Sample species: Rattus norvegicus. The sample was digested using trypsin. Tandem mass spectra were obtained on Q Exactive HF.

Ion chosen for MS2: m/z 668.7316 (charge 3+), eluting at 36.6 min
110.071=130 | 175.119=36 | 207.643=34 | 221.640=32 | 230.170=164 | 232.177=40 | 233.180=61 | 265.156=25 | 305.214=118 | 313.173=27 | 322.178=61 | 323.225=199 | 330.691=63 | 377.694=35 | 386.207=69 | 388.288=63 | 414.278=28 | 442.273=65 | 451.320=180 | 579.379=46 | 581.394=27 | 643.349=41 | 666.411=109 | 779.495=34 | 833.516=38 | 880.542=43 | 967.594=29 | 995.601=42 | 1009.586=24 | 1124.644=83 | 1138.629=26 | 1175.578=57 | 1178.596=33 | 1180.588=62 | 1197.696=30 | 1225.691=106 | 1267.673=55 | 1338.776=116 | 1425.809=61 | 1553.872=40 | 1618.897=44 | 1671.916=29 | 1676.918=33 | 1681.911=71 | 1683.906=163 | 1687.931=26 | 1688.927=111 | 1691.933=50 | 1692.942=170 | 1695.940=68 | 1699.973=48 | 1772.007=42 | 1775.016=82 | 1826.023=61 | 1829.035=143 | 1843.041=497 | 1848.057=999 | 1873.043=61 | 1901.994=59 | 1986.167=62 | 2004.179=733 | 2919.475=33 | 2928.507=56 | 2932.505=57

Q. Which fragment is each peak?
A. 305.214 is tag ion, 451.320 is y1, 579.379 is y2, 666.411 is y3, 779.495 is y4, 880.542 is y5, 995.601 is b3, 1009.586 is y6, 1124.644 is b4, 1138.629 is y7, 1197.696 is a5, 1225.691 is b5, 1267.673 is y8, 1338.776 is b6, 1425.809 is b7, 1553.872 is b8, 2004.179 is precursor

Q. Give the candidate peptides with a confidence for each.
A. (+304.21)-K(+304.21)EEETLSQK(+304.21)
Reliability: 0.99